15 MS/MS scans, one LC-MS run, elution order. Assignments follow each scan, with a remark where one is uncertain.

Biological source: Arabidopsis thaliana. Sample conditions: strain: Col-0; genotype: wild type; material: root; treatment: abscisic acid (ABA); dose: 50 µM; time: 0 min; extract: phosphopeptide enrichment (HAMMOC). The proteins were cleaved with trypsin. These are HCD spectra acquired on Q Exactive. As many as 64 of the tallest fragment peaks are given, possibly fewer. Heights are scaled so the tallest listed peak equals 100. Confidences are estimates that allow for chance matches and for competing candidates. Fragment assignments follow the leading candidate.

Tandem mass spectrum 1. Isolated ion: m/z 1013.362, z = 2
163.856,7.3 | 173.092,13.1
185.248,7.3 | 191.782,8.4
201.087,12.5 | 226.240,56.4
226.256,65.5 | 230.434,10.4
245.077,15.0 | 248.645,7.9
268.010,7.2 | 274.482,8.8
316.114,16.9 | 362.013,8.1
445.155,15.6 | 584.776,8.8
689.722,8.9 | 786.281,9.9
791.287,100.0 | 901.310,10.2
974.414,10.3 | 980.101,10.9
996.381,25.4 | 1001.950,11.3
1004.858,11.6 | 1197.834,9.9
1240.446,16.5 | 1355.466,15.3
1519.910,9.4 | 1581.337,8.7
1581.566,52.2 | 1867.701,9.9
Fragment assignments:
y10: 996.381
y12 +DE: 1240.446
y13 +D: 1355.466
y15 +PE: 1581.566
y15^2: 791.287
b2 +AE: 201.087
b3 +D: 316.114
b4 +E: 445.155
b7 +PED: 786.281
b8 +D: 901.310
a2: 173.092
precursor-NH3^2: 1004.858
int(ED): 245.077
Call: AEDEPEDDEGGDDSDSESK 90%
Modified residues: none | Calculated mass: 2024.7090 Da

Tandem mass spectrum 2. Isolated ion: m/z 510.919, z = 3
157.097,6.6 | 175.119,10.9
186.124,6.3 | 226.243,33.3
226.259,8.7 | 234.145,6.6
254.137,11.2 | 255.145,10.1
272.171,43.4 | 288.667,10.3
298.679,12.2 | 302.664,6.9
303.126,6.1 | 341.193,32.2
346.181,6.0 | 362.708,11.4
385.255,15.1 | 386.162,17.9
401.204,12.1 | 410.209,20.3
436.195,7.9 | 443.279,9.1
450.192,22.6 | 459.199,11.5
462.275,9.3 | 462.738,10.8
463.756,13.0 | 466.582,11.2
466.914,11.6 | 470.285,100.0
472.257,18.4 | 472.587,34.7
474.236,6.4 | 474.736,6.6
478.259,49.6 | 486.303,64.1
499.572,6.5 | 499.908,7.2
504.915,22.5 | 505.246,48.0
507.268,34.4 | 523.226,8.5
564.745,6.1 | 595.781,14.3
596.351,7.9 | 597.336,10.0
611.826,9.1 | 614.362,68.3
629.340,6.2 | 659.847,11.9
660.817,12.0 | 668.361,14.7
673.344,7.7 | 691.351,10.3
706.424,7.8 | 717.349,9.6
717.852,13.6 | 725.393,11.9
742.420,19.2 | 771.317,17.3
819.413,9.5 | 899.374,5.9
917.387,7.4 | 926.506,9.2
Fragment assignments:
y1 +R: 175.119
y2 +P: 272.171
y3 +I: 385.255
y4 +T: 486.303
y5 +Q: 614.362
y6 +Q: 742.420
y8 +PS: 926.506
y8^2: 463.756
y10^2 +PS[Phospho]: 595.781
y12^2 +SR: 717.349
b3 +PSR: 341.193
b5^2 +PS[Phospho]: 303.126
b8 +PSQ: 917.387
b8^2: 459.199
b9^2 +Q: 523.226
y2-NH3: 255.145
y5-H2O: 596.351
y5-NH3: 597.336
y5-H2O^2: 298.679
y6-NH3: 725.393
y6-H2O^2: 362.708
y12-H3PO4^2: 668.361
b5-H3PO4: 507.268
b5-H3PO4^2: 254.137
b6-H3PO4^2: 302.664
b7-H3PO4: 691.351
b7-H2O: 771.317
b7-H3PO4^2: 346.181
b7-H2O^2: 386.162
b8-H3PO4: 819.413
b8-H2O: 899.374
b8-H3PO4^2: 410.209
b8-H2O^2: 450.192
b9-H3PO4^2: 474.236
b10-H2O^2: 564.745
a2: 157.097
precursor-H3PO4^3: 478.259
precursor-H2O^3: 504.915
precursor-NH3^3: 505.246
b9-H3PO4^2 M+1: 474.736
y12^2 M+1: 717.852
Call: PSRPS[Phospho]PSQQTIPR 99%
Modified residues: phosphorylation on S5 | Calculated mass: 1529.7352 Da

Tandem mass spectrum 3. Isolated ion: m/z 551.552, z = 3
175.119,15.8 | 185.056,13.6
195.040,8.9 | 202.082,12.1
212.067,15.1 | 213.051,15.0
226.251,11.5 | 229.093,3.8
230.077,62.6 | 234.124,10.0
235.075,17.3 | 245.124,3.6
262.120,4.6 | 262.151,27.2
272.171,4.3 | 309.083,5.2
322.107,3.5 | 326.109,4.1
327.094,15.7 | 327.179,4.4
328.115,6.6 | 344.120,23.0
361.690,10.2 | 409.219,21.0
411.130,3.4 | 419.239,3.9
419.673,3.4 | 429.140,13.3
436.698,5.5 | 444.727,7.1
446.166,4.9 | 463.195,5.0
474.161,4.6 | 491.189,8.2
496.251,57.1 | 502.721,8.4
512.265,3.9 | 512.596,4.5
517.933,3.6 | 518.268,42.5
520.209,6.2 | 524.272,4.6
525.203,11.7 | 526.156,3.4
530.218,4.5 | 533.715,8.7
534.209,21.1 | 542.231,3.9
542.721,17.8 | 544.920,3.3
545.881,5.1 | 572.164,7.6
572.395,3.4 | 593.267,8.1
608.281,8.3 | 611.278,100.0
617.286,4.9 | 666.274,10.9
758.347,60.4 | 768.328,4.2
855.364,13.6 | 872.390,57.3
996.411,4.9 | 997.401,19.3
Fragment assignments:
y1 +R: 175.119
y2 +P: 272.171
y3 +F: 419.239
y5^2 +PH: 327.179
y8^2 +PSS[Phospho]: 502.721
y11^2 +PDD: 666.274
b2 +M[Oxidation]S: 235.075
b3 +S: 322.107
y6-H3PO4^2: 361.690
y11-H3PO4^2: 617.286
precursor-CH4SO^3: 530.218
precursor-NH3^3: 545.881
Call: M[Oxidation]SSPDDPSS[Phospho]PHFPR 60% or none of these 40%

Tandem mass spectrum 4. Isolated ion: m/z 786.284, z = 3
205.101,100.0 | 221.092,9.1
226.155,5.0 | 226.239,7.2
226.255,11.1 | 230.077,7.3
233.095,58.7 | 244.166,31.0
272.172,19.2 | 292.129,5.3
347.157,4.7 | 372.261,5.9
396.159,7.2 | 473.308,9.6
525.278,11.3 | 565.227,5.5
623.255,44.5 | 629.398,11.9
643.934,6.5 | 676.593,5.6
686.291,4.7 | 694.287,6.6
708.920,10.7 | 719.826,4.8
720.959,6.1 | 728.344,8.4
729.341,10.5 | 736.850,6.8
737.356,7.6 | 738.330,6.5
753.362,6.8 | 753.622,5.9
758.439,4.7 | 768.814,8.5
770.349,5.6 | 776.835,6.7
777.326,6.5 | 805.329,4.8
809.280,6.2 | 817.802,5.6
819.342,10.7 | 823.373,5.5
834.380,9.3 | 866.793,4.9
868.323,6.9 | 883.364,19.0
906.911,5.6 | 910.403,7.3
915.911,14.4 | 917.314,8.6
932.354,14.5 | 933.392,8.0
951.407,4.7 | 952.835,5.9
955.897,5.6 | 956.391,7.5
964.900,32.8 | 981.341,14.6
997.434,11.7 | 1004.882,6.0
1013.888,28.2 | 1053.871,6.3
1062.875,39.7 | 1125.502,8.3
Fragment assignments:
y2 +PK: 244.166
y3 +K: 372.261
y4 +T: 473.308
y6 +GV: 629.398
y7 +E: 758.439
y15^2: 866.793
y16^2 +T: 917.314
y17^2 +A: 952.835
y18^2 +G: 981.341
y19^2 +Y: 1062.875
y19^3: 708.920
b2 +TM: 233.095
b3 +Y: 396.159
y2-H2O: 226.155
y15-H3PO4^2: 817.802
y16-H3PO4^2: 868.323
y18-H3PO4^2: 932.354
y19-H3PO4^2: 1013.888
y19-H2O^2: 1053.871
a2: 205.101
precursor-H3PO4^3: 753.622
int(YG): 221.092
int(GDG): 230.077
int(YGA): 292.129
Call: TMYGATGDGS[Phospho]S[Phospho]S[Phospho]DEEGVTKPK 85% or none of these 15%
Modified residues: phosphorylation on S10, phosphorylation on S11 and phosphorylation on S12 | Calculated mass: 2355.8256 Da

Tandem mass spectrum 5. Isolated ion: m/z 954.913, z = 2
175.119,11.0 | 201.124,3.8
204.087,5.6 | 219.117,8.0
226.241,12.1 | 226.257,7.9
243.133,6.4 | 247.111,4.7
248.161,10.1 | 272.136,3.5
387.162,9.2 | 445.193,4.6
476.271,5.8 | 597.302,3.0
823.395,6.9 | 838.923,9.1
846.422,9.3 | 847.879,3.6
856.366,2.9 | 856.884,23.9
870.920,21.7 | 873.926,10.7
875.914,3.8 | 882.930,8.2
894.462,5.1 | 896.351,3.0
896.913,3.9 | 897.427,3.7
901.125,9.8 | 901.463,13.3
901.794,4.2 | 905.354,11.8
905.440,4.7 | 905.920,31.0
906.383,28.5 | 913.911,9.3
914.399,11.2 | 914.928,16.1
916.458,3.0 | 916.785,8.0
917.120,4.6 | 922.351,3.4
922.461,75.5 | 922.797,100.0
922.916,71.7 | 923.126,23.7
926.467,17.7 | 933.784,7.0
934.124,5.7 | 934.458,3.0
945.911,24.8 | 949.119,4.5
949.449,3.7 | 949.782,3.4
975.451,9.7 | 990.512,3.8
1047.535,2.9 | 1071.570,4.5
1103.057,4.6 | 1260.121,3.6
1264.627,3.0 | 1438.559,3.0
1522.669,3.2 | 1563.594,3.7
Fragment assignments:
y1 +R: 175.119
y5: 597.302
y7 +PE: 823.395
y12: 1438.559
b2 +IE: 243.133
Call: IEVQTEGM[Oxidation]T[Phospho]PETGTYR at M+1 25% or IEVQT[Phospho]EGM[Oxidation]TPETGTYR at M+1 10% or none of these 65%

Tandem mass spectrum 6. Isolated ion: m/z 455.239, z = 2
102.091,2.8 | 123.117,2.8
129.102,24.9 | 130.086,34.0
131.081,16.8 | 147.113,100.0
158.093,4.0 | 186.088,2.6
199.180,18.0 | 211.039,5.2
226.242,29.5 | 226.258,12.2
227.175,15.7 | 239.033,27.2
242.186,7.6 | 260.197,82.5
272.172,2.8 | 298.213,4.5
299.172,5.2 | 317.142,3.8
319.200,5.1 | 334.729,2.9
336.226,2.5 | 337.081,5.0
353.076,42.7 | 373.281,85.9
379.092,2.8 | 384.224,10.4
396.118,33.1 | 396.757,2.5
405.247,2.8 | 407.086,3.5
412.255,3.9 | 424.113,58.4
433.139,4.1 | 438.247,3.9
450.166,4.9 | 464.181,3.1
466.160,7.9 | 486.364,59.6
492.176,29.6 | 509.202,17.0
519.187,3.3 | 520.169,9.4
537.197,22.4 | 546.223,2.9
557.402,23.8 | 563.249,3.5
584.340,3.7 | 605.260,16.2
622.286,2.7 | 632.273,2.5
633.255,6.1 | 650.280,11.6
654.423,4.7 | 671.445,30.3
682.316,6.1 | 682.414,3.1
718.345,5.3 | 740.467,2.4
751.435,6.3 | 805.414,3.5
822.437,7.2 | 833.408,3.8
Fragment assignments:
y1 +K: 147.113
y2 +L: 260.197
y3 +L: 373.281
y4 +L: 486.364
y5 +A: 557.402
y6 +N: 671.445
y6^2: 336.226
y7 +C[Trioxidation]: 822.437
b2 +SC[Trioxidation]: 239.033
b3 +N: 353.076
b4 +A: 424.113
b5 +L: 537.197
b6 +L: 650.280
y1-H2O: 129.102
y1-NH3: 130.086
y2-H2O: 242.186
y6-NH3: 654.423
y7-NH3: 805.414
b4-NH3: 407.086
b5-H2O: 519.187
b5-NH3: 520.169
b6-H2O: 632.273
b6-NH3: 633.255
a2: 211.039
a4: 396.118
a5: 509.202
a6: 622.286
int(NA-CO): 158.093
int(NA): 186.088
int(LL-CO): 199.180
int(LL): 227.175
int(ALL): 298.213
int(NAL): 299.172
int(C[Trioxidation]NA): 337.081
int(NALL): 412.255
int(C[Trioxidation]NAL): 450.166
Call: SC[Trioxidation]NALLLK 90%
Modified residues: trioxidation on C2 | Calculated mass: 908.4637 Da

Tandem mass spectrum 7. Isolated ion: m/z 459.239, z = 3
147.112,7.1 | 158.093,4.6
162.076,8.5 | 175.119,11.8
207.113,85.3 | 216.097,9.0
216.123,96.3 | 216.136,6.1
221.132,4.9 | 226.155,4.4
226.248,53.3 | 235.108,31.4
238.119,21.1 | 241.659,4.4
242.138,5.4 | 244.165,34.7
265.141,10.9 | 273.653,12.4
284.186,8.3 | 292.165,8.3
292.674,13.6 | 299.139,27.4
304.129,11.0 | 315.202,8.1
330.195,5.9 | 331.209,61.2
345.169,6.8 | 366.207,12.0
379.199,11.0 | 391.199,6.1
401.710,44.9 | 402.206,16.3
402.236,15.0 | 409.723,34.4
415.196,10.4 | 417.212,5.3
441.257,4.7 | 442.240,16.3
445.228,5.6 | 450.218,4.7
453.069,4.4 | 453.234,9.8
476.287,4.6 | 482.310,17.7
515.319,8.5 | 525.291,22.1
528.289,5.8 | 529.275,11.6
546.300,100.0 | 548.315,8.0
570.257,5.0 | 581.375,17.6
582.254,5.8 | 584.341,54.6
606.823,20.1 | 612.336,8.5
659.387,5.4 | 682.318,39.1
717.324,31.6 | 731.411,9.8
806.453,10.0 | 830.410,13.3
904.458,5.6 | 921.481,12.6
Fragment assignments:
y1 +R: 175.119
y3 +GV: 331.209
y5 +SQ: 546.300
y5^2: 273.653
y6 +L: 659.387
y6^2: 330.195
y7 +F: 806.453
y8 +D: 921.481
y9^2 +K: 525.291
y10^2 +Y: 606.823
b4: 570.257
b5 +F: 717.324
b6 +L: 830.410
y1-NH3: 158.093
y4-H2O: 441.257
y4-NH3: 442.240
y5-H2O: 528.289
y5-NH3: 529.275
y5-NH3^2: 265.141
y8-NH3: 904.458
b7-H2O^2: 450.218
a2: 299.139
precursor-H2O^3: 453.234
int(KDF): 391.199
Call: YYKDFLSQGVR 99%
Modified residues: none | Calculated mass: 1374.6932 Da

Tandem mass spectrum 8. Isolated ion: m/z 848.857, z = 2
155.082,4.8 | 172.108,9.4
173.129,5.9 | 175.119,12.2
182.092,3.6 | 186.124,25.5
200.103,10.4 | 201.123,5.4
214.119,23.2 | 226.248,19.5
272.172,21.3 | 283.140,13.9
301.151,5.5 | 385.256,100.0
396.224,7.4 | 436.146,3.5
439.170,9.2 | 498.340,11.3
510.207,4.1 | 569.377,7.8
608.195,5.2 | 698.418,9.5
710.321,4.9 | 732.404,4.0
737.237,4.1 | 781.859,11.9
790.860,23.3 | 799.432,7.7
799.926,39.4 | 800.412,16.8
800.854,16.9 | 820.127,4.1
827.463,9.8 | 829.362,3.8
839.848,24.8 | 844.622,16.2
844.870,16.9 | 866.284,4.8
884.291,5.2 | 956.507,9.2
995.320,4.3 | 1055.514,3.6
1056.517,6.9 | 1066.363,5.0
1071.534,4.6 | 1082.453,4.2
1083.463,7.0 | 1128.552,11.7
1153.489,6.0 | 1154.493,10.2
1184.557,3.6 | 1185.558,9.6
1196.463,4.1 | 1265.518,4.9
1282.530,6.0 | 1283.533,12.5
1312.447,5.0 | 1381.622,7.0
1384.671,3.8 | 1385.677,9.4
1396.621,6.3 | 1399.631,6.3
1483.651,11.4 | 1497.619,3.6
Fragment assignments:
y1 +R: 175.119
y3 +PL: 385.256
y4 +I: 498.340
y5 +A: 569.377
y6 +E: 698.418
y7 +E: 827.463
y8 +E: 956.507
y9 +D: 1071.534
y10 +G: 1128.552
y13 +SS[Phospho]D: 1497.619
b2 +QA: 200.103
b12: 1312.447
y13-H3PO4: 1399.631
b2-H2O: 182.092
a2: 172.108
precursor-H2O^2: 839.848
Call: QASS[Phospho]DGDEEEAIPLR 60% or QAS[Phospho]SDGDEEEAIPLR 35%

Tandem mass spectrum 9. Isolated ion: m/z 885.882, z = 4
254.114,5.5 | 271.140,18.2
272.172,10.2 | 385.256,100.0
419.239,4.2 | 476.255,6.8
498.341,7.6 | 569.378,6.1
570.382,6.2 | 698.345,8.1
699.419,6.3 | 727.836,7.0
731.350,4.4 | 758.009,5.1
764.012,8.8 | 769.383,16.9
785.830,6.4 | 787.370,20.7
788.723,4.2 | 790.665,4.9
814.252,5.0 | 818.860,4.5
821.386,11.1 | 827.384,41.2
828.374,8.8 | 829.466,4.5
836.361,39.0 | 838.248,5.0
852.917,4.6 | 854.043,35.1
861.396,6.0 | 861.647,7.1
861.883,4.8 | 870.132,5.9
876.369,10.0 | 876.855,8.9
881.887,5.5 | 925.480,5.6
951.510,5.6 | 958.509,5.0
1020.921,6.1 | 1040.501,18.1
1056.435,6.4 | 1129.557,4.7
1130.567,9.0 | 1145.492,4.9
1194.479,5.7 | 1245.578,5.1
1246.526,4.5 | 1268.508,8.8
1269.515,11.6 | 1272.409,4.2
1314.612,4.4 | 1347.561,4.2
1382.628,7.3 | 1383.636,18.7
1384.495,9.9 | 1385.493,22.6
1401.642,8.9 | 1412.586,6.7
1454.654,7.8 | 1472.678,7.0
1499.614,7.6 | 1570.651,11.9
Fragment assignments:
y6: 698.345
y7 +A: 769.383
y9 +GV: 925.480
y10 +D: 1040.501
b17^2: 1020.921
b18^2 +A: 1056.435
b20^2 +M[Oxidation]E: 1194.479
b14-H3PO4^2: 836.361
b14-H2O^2: 876.369
b14-NH3^2: 876.855
b20-H3PO4^2: 1145.492
b26-H3PO4^2: 1401.642
precursor-H3PO4^4: 861.396
precursor-H3PO4^4 M+1: 861.647
Call: LS[Phospho]KEETDEENQKEEN[Deamidated]GVAM[Oxidation]EIDGVAGEHVEK 65% or LS[Phospho]KEETDEEN[Deamidated]QKEENGVAM[Oxidation]EIDGVAGEHVEK 15% or none of these 20%

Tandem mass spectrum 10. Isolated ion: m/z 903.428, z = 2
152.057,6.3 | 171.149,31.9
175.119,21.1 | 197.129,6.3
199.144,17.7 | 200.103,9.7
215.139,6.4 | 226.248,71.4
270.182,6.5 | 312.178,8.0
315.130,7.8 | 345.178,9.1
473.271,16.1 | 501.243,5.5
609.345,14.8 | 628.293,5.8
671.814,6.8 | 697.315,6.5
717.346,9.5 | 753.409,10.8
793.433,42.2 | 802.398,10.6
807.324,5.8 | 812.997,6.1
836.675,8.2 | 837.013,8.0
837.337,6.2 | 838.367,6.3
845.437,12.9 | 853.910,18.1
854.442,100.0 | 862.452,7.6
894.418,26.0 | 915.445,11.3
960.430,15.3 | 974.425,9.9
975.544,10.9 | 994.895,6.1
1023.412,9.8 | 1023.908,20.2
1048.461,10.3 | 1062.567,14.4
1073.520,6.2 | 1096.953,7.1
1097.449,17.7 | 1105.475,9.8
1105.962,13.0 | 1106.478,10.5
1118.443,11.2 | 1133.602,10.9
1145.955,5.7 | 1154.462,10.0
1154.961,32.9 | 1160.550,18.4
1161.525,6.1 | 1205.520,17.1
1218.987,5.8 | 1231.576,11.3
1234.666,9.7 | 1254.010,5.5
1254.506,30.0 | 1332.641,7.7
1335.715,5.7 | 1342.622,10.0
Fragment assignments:
y1 +R: 175.119
y2 +H: 312.178
y5 +PSL: 609.345
y7 +PS: 793.433
y8 +S[Phospho]: 960.430
y9 +L: 1073.520
y10 +S: 1160.550
y11 +A: 1231.576
y12 +T: 1332.641
y13^2 +T: 717.346
y15^2 +GL: 802.398
y8-H3PO4: 862.452
y9-H3PO4: 975.544
y10-H3PO4: 1062.567
y11-H3PO4: 1133.602
y12-H3PO4: 1234.666
y13-H3PO4: 1335.715
y15-H3PO4^2: 753.409
b7-H2O: 628.293
b10-H3PO4: 915.445
precursor-H3PO4^2: 854.442
precursor-H2O^2: 894.418
int(LT-H2O): 197.129
int(LT): 215.139
Call: SN[Deamidated]GLTTASLS[Phospho]PSPSLHR 90%
Modified residues: deamidation on N2 and phosphorylation on S10 | Calculated mass: 1804.8357 Da

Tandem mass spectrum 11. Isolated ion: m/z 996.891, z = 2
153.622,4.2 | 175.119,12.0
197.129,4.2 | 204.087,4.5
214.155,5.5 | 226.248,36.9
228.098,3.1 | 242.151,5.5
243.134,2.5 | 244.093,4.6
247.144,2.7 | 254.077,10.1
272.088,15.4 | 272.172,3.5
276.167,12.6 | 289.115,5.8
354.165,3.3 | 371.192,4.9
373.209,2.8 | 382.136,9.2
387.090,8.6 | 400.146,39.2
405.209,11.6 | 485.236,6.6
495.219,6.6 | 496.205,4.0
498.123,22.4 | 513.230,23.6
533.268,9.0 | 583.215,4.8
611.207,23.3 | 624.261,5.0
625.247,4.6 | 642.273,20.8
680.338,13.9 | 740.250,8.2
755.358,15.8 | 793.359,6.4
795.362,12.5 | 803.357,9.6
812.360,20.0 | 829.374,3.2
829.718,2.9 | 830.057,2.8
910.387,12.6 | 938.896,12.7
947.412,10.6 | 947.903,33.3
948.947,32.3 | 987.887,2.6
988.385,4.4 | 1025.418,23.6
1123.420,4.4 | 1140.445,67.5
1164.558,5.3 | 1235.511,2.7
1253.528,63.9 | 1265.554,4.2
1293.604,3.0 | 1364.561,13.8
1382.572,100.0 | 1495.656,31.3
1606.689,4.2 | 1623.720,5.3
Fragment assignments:
y1 +R: 175.119
y2 +T: 276.167
y3 +E: 405.209
y4 +Q: 533.268
y5 +F: 680.338
y6 +D: 795.362
y7 +D: 910.387
y8 +D: 1025.418
y9 +D: 1140.445
y10 +L: 1253.528
y11 +E: 1382.572
y12 +I: 1495.656
y13 +Q: 1623.720
y13^2: 812.360
b4: 498.123
b5 +I: 611.207
b6 +E: 740.250
y9-NH3: 1123.420
y10-H2O: 1235.511
y11-H2O: 1364.561
y13-NH3: 1606.689
y13-H2O^2: 803.357
b3-H3PO4: 272.088
b4-H3PO4: 400.146
b5-H3PO4: 513.230
b6-H3PO4: 642.273
b7-H3PO4: 755.358
a5: 583.215
precursor-H3PO4^2: 947.903
precursor-H2O^2: 987.887
int(QI-CO): 214.155
int(QI): 242.151
int(IE): 243.134
int(DQ): 244.093
int(QIE): 371.192
precursor-H2O^2 M+1: 988.385
Call: S[Phospho]SDQIELDDDDFQETR 55% or SS[Phospho]DQIELDDDDFQETR 45%

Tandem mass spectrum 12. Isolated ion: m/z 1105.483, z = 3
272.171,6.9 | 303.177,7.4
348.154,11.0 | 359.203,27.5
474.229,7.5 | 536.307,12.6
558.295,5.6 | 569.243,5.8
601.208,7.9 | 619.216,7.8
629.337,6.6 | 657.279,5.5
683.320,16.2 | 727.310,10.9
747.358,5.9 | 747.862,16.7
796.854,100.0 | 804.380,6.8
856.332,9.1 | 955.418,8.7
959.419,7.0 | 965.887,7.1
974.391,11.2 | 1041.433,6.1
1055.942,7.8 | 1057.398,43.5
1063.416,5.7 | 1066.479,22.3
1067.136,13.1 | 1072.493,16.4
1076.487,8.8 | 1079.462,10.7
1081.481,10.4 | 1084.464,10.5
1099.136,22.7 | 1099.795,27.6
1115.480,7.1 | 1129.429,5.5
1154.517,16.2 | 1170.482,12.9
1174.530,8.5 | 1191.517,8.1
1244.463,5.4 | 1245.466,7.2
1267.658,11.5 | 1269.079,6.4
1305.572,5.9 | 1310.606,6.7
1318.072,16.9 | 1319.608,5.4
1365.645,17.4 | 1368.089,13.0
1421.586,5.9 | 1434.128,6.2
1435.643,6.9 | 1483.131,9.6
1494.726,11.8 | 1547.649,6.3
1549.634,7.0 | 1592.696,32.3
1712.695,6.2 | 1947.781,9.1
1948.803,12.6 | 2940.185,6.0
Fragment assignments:
y2 +QR: 303.177
y4 +S[Phospho]V: 569.243
y6 +AS: 727.310
y8 +DI: 955.418
y9 +E: 1084.464
y12 +PLA: 1365.645
y12^2: 683.320
y13^2 +Q: 747.358
y25^2: 1368.089
y27^2 +TE: 1483.131
y28^2 +E: 1547.649
b3 +AFE: 348.154
b18: 1947.781
b18^2: 974.391
b20^2 +PL: 1079.462
y5-H3PO4: 558.295
y6-H3PO4: 629.337
y12-H3PO4: 1267.658
b18-NH3^2: 965.887
b22-H2O^2: 1170.482
precursor-NH3^3: 1099.136
y13^2 M+1: 747.862
Call: AFETETGDDSVSGHQEEQPLAEDIASS[Phospho]VQR at M+2 80% or AFETETGDDSVSGHQEEQPLAEDIAS[Phospho]SVQR at M+2 10%

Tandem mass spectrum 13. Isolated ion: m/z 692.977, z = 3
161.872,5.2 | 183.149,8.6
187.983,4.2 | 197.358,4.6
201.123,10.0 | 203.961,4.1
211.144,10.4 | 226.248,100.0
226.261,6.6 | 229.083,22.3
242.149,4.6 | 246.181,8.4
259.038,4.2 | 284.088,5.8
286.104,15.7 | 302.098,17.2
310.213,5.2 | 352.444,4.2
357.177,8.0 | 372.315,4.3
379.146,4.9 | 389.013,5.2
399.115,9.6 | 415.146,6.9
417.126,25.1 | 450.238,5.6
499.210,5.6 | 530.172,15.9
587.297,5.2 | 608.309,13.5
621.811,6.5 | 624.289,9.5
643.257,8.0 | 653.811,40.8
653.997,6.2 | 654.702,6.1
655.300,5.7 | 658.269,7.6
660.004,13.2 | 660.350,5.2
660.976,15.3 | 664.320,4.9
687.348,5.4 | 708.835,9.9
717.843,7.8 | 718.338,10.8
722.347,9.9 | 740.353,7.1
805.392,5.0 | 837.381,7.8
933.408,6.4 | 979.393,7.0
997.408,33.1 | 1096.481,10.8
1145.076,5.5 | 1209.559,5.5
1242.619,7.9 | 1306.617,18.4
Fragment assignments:
y2 +VK: 246.181
y4 +GM[Oxidation]: 450.238
y6 +GT: 608.309
y7 +N: 722.347
y8 +D: 837.381
y9 +C[Carbamidomethyl]: 997.408
y9^2: 499.210
y10 +V: 1096.481
y11 +L: 1209.559
y12 +P: 1306.617
y12^2: 653.811
y13^2 +Q: 717.843
y18^3: 655.300
b2 +[Acetyl]-AD: 229.083
b3 +G: 286.104
b4 +E: 415.146
b5 +D: 530.172
b6 +I: 643.257
y9-CH4SO: 933.408
y9-H2O: 979.393
y12-CH4SO: 1242.619
y12-CH4SO^2: 621.811
y13-H2O^2: 708.835
int(DGE-H2O): 284.088
int(DGE): 302.098
int(PLV): 310.213
int(DIQ): 357.177
int(DGED): 417.126
y13^2 M+1: 718.338
Call: [Acetyl]-ADGEDIQPLVC[Carbamidomethyl]DNGTGM[Oxidation]VK 90%
Modified residues: acetylation on the N-terminus, carbamidomethylation on C11 and oxidation on M17 | Calculated mass: 2075.9140 Da

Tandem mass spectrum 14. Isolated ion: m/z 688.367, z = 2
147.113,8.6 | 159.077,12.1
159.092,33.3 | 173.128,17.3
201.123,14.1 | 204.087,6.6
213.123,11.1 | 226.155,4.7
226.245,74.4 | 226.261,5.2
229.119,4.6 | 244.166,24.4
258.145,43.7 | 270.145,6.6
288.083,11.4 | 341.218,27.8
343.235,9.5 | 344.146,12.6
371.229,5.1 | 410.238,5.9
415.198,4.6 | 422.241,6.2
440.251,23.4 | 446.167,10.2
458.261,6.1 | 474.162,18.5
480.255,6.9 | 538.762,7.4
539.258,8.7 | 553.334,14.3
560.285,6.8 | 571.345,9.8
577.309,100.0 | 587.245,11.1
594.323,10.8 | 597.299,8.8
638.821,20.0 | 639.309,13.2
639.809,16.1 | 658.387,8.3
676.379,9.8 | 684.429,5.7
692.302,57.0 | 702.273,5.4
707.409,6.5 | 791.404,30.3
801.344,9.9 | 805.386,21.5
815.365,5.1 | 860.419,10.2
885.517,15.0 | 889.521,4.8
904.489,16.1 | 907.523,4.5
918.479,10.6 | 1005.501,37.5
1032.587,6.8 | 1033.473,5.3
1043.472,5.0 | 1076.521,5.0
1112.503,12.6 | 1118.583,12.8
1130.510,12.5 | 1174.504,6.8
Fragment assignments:
y1 +K: 147.113
y2 +P: 244.166
y3 +P: 341.218
y6 +PSS[Phospho]: 692.302
y7 +L: 805.386
y9 +SL: 1005.501
y10 +I: 1118.583
b2 +SA: 159.077
b3 +V: 258.145
b4 +I: 371.229
b5 +S: 458.261
b6 +L: 571.345
b7 +L: 684.429
y2-H2O: 226.155
y4-H3PO4: 410.238
y6-H3PO4: 594.323
y7-H3PO4: 707.409
y9-H3PO4: 907.523
b5-H2O: 440.251
b6-H2O: 553.334
a4: 343.235
Call: SAVISLLPSS[Phospho]PPK 90% or SAVISLLPS[Phospho]SPPK 5%
Modified residues: phosphorylation on S10 | Calculated mass: 1374.7160 Da

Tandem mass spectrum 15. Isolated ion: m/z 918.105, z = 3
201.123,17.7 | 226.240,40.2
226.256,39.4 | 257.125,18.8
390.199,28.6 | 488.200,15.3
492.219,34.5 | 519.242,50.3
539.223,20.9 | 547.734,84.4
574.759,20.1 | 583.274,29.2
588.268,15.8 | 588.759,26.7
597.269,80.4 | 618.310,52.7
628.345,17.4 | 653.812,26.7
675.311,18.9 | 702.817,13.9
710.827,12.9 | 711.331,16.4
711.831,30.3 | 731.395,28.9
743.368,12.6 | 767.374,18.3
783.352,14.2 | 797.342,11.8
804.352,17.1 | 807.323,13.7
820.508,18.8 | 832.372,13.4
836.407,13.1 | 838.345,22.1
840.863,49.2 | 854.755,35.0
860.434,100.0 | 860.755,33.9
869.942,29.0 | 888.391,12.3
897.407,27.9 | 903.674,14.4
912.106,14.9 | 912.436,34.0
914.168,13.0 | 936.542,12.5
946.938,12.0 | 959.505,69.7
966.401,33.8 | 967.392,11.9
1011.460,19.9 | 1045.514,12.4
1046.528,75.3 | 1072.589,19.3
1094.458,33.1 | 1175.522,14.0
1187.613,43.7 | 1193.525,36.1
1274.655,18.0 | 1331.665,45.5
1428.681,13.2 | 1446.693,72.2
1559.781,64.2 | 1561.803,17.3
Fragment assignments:
y3 +NEK: 390.199
y4 +E: 519.242
y5 +V: 618.310
y6 +L: 731.395
y7 +E: 860.434
y8 +V: 959.505
y9 +I: 1072.589
y10 +D: 1187.613
y11 +S: 1274.655
y12 +G: 1331.665
y13 +D: 1446.693
y14 +L: 1559.781
b7: 838.345
b8 +Q: 966.401
b9 +Q: 1094.458
b9^2: 547.734
b10 +V: 1193.525
b10^2: 597.269
b11^2 +L: 653.812
b12^2 +D: 711.331
b14^2 +GS: 783.352
b15^2 +D: 840.863
b16^2 +I: 897.407
b17^2 +V: 946.938
b18^2 +E: 1011.460
y13-H2O: 1428.681
b9-NH3^2: 539.223
b10-H2O: 1175.522
b10-H2O^2: 588.268
b10-NH3^2: 588.759
b12-NH3^2: 702.817
precursor-H2O^3: 912.106
precursor-NH3^3: 912.436
int(QQ): 257.125
Call: SN[Deamidated]NHQQQQQVLDGSDIVELVENEK 45% or SNN[Deamidated]HQQQQQVLDGSDIVELVENEK 40% or SNNHQQ[Deamidated]QQQVLDGSDIVELVENEK 5%